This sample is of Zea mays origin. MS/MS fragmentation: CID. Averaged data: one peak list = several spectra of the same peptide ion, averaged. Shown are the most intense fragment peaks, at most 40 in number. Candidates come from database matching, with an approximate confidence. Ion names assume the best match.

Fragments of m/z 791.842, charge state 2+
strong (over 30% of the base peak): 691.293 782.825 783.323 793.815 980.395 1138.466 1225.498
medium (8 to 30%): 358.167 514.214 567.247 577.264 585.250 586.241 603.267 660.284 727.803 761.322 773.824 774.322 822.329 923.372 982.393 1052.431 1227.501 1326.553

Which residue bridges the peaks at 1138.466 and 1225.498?
Between the peaks lies a gap of 87.032, matching serine (S), for which the residue mass is 87.032.

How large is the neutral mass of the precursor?
1581.669 Da, obtained as 2 × (m/z − 1.00728).

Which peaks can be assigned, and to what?
691.293 = y6+, 822.329 = y7+ +M, 923.372 = y8+ +T, 980.395 = y9+ +G, 1138.466 = y11+ +SA, 1225.498 = y12+ +S, 1326.553 = y13+ +T, 727.803 = y14++ +Q, 358.167 = b4+, 603.267 = b7+ +SSA, 660.284 = b8+ +G, 761.322 = b9+ +T, 514.214 = b6-H2O+, 585.250 = b7-H2O+, 586.241 = b7-NH3+, 782.825 = p-H2O++, 783.323 = p-NH3++

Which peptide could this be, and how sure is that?
AGQTSSAGTMNEDGTR
Est. probability: 99%

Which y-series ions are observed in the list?
y6, y7, y8, y9, y11, y12, y13 and y14.

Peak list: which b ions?
b4, b7, b8 and b9.